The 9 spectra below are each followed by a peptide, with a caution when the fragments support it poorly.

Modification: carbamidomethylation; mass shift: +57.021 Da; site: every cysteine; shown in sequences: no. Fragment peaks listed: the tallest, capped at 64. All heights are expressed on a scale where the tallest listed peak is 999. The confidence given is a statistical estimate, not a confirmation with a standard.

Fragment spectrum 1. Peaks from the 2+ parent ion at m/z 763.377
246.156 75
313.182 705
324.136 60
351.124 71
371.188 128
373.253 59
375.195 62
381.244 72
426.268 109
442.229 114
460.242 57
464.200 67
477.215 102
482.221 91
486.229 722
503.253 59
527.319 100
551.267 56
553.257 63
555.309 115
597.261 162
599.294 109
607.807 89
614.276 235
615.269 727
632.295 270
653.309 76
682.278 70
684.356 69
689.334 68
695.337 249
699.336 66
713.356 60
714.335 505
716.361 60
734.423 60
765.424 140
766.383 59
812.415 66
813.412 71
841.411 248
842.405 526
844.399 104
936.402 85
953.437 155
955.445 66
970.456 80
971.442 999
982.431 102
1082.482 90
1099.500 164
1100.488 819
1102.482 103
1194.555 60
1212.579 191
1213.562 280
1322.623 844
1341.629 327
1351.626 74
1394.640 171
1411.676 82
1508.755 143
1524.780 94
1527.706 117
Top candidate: unknown

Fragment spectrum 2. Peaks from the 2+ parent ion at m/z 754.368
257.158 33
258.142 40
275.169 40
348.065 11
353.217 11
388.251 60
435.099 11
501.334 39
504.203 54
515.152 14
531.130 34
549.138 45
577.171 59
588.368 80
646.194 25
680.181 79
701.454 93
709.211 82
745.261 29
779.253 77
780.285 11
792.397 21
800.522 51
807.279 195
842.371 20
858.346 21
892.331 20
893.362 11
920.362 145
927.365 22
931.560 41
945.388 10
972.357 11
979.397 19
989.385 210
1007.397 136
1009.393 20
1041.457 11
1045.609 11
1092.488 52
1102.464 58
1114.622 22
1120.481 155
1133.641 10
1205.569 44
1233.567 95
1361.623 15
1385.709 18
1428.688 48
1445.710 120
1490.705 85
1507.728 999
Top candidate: MDM[+15.9949]S[-18.0106]NMVLSLIQK [0.45]; else M[+15.9949]DMS[-18.0106]NMVLSLIQK [0.35]; else M[+15.9949]D[-18.0106]MSNMVLSLIQK [0.10]
Positional isomers that this scan does not fully resolve.
Ion assignments, assuming the first: prec = 1507.728, b(9)-H2O = 989.385, b(7) = 807.279, b(10) = 1120.481, b(8) = 920.362, b(9) = 1007.397, b(11) = 1233.567, y(6) = 701.454, y(5) = 588.368, y(3) = 388.251, b(5) = 577.171, b(10)-H2O = 1102.464, a(10) = 1092.488, y(7) = 800.522, a(11) = 1205.569, y(8) = 931.560, y(2) = 275.169, y(2)-NH3 = 258.142, y(4) = 501.334, y(2)-H2O = 257.158, y(10) = 1114.622, a(9) = 979.397, b(12) = 1361.623, y(9) = 1045.609

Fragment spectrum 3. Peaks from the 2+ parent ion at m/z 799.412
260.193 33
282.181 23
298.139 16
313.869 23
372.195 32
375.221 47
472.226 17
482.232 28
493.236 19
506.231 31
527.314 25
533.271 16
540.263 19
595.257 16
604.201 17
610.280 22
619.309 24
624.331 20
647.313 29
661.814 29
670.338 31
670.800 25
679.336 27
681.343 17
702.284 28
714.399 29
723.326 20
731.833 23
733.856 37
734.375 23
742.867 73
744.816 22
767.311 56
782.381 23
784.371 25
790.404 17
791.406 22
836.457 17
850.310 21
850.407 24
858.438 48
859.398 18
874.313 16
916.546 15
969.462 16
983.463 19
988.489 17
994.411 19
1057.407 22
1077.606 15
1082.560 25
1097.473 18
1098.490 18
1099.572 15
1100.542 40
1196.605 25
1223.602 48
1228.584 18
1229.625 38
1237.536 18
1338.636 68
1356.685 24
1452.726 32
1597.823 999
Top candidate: no reliable match

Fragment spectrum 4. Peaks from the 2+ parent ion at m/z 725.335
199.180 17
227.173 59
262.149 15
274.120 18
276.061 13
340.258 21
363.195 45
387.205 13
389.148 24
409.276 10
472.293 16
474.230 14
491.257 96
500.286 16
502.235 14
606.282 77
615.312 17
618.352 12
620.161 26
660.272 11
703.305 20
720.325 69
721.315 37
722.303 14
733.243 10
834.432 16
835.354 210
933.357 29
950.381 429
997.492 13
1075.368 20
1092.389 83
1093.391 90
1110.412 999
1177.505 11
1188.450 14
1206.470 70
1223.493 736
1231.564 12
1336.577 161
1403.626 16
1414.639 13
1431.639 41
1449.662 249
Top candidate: ILICDN[+0.9840]NDQTSR [0.85]; else ILICDNN[+0.9840]DQTSR [0.10]
Positional isomers that this scan does not fully resolve.
Mods: deamidation on N6 | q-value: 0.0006
Ion assignments, assuming the first: y(9) = 1110.412, y(10) = 1223.493, y(8) = 950.381, prec = 1449.662, y(7) = 835.354, y(11) = 1336.577, y(4) = 491.257, y(9)-NH3 = 1093.391, y(9)-H2O = 1092.389, y(5) = 606.282, y(10)-NH3 = 1206.470, y(6) = 720.325, b(2) = 227.173, y(3) = 363.195, y(8)-NH3 = 933.357, internal ICD = 389.148, b(3) = 340.258, y(6)-NH3 = 703.305, internal IC = 274.120, b(5) = 615.312, a(2) = 199.180, b(4) = 500.286, a(4) = 472.293, y(2) = 262.149, y(4)-NH3 = 474.230, internal LICD = 502.235, internal LIC = 387.205, y(11)-NH3++ = 660.272

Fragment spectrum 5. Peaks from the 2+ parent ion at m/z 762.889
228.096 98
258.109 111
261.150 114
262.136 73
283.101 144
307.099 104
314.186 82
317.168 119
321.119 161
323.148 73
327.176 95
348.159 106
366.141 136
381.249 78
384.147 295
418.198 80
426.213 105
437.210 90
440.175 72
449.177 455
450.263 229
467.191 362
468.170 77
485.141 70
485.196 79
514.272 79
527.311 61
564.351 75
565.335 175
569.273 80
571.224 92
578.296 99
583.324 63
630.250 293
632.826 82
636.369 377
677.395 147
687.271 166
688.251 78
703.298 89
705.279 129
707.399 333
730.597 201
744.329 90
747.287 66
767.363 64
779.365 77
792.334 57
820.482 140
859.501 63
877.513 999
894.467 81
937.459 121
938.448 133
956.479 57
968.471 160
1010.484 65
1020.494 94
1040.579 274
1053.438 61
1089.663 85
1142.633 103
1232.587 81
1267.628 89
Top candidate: AN[-17.0265]NTTYGLAAGLFTK [0.35]; else ANN[-17.0265]TTYGLAAGLFTK [0.35]
Positional isomers that this scan does not fully resolve.
Ion assignments, assuming the first: y(9) = 877.513, y(6) = 636.369, b(5)-H2O = 467.191, y(7) = 707.399, b(4) = 384.147, b(6)-H2O = 630.250, y(10) = 1040.579, y(5) = 565.335, b(7)-H2O = 687.271, b(3) = 283.101, y(8) = 820.482, b(4)-H2O = 366.141, b(7) = 705.279, b(5) = 485.196, b(7)-NH3 = 688.251, b(5)-NH3 = 468.170, y(9)-H2O = 859.501

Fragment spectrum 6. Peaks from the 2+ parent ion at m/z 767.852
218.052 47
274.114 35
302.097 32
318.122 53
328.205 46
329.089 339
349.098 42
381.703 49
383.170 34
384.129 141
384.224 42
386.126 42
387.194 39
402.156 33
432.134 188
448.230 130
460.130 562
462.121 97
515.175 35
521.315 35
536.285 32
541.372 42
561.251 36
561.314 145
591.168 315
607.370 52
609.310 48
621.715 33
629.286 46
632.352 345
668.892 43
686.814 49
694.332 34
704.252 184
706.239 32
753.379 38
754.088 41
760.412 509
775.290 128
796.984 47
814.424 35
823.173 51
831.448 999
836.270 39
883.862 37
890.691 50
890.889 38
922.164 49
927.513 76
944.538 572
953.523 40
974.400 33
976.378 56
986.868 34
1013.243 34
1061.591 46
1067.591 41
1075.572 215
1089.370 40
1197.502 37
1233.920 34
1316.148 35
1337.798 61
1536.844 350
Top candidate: CGQ[-17.0265]MMLAQALICR [0.75]
Ion assignments: y(7) = 831.448, y(8) = 944.538, b(4) = 460.130, y(6) = 760.412, y(5) = 632.352, b(3) = 329.089, b(5) = 591.168, y(9) = 1075.572, a(4) = 432.134, b(6) = 704.252, y(4) = 561.314, y(3) = 448.230, b(7) = 775.290, y(8)-NH3 = 927.513, y(2)-NH3 = 318.122, internal LAQA = 384.224, y(7)-NH3 = 814.424

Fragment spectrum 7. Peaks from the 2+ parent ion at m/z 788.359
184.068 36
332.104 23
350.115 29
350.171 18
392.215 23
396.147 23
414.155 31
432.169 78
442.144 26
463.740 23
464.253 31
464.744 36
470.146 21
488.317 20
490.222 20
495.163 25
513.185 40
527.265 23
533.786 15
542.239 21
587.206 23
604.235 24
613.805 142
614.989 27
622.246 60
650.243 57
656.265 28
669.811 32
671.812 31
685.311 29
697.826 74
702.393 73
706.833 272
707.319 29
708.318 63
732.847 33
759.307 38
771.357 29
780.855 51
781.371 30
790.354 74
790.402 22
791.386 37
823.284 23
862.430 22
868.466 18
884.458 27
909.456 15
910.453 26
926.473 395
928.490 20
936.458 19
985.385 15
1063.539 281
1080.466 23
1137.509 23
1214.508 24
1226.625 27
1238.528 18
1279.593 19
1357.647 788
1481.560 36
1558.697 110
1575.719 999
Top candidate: W[+31.9898]MYHHSQLQGTR [0.40]
Ion assignments: prec = 1575.719, y(11) = 1357.647, y(8) = 926.473, y(9) = 1063.539, y(10)++ = 613.805, internal MYH = 432.169, y(6) = 702.393, a(4) = 622.246, b(4) = 650.243, b(3) = 513.185, b(2) = 350.115, y(10) = 1226.625, b(3)-H2O = 495.163, y(8)++ = 463.740, b(2)-H2O = 332.104, y(8)-NH3 = 909.456

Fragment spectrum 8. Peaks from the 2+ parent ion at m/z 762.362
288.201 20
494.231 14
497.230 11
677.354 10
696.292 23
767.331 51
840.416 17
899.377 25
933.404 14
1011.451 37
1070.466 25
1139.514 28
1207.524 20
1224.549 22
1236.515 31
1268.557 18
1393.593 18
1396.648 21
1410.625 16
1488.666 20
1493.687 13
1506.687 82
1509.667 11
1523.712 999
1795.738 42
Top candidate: IWHHSFYNELR with a sodium ion in place of a proton (+21.982 Da); the site is not settled [0.40]
Ion assignments: prec = 1523.712, b(9) = 1236.515, y(8)-NH3 = 1070.466, y(9) = 1224.549, y(2) = 288.201, y(9)-NH3 = 1207.524, y(10)-NH3 = 1393.593, y(10) = 1410.625, y(7)-NH3 = 933.404

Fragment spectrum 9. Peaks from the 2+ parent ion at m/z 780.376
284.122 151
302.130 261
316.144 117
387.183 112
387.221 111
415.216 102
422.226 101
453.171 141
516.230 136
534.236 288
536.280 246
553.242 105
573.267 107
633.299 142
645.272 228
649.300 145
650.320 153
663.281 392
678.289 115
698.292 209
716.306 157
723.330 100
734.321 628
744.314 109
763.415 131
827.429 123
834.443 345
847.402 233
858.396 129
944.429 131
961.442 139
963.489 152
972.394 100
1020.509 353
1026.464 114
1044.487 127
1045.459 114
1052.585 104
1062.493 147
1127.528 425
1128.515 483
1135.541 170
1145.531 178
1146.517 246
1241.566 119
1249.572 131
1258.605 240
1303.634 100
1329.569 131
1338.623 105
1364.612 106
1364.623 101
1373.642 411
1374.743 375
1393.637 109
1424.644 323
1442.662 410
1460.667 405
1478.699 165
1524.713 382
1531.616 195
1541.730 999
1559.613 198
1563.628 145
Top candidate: VSDLT[-18.0106]TNLAEEEEK [0.70]; else VSDLTT[-18.0106]NLAEEEEK [0.15]
Positional isomers that this scan does not fully resolve.
Ion assignments, assuming the first: y(6) = 734.321, y(10)-NH3 = 1128.515, y(10)-H2O = 1127.528, y(12) = 1373.642, y(13)-H2O = 1442.662, y(13) = 1460.667, y(5) = 663.281, y(4) = 534.236, b(3) = 302.130, y(11) = 1258.605, y(7) = 847.402, y(5)-H2O = 645.272, y(10) = 1145.531, y(6)-H2O = 716.306, b(3)-H2O = 284.122, y(9) = 1062.493, y(8) = 961.442, y(4)-H2O = 516.230, y(8)-NH3 = 944.429, y(9)-H2O = 1044.487, y(11)-NH3 = 1241.566, y(9)-NH3 = 1045.459, y(3)-H2O = 387.183, a(4) = 387.221, y(10)++ = 573.267, b(4) = 415.216

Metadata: The sample was obtained from Mus musculus. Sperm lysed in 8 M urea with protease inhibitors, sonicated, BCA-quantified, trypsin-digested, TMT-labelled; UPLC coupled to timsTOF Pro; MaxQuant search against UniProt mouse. Proteolysis: trypsin. Acquisition was done on timsTOF Pro. These are deconvoluted peaks, so an ion of higher charge, the precursor included, can appear at its 1+ m/z.